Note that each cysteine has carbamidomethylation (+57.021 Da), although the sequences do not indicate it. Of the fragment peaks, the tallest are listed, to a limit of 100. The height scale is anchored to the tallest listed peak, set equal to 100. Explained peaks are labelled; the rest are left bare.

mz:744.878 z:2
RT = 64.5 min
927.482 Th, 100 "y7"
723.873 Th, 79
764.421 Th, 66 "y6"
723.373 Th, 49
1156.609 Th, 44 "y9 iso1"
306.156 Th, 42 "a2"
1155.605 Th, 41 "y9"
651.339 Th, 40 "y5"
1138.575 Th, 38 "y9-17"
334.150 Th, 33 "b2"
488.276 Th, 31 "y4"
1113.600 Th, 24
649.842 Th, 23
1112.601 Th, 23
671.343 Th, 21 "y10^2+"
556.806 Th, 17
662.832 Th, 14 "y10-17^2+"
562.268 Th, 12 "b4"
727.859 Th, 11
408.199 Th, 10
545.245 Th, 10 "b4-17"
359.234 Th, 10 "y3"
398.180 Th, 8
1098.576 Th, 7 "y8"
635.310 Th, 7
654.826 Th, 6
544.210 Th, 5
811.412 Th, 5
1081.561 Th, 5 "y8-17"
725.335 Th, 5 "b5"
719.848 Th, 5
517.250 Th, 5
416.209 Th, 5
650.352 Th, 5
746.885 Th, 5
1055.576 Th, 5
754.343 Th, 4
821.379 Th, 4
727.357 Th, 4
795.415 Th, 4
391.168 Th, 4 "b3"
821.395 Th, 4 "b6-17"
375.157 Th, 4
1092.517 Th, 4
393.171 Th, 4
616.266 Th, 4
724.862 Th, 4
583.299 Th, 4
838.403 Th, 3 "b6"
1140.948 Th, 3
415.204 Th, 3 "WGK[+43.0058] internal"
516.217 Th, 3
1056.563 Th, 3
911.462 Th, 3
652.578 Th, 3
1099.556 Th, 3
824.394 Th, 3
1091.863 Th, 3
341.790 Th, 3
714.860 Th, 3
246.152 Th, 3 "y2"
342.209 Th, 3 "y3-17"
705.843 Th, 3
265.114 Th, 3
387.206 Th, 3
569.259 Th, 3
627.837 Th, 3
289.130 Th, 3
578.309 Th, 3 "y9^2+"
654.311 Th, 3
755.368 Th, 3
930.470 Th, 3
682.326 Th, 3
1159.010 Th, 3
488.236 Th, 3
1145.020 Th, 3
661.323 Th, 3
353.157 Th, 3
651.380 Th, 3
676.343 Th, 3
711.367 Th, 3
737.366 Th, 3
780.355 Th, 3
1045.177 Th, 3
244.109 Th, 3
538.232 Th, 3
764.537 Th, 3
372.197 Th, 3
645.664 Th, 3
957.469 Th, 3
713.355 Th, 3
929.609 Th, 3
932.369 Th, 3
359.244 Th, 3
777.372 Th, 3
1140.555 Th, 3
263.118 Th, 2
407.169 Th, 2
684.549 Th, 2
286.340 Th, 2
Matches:
1. FWGK[+43.0058]YLYEIAR (90%)
Calculated mass: 1487.7561 Da | Intensity explained: 54% | Backbone bonds with an ion: 9 of 10 | Neutral mass: 1487.741 Da

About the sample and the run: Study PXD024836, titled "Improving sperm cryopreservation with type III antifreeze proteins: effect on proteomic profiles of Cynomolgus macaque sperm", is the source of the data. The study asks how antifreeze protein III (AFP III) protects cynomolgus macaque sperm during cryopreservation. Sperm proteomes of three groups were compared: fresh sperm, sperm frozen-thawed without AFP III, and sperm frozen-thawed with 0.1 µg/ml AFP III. Recorded for this sample: organism: Macaca fascicularis; material: sperm. Peptides were produced with trypsin as the protease. What were the spectra measured on? timsTOF Pro.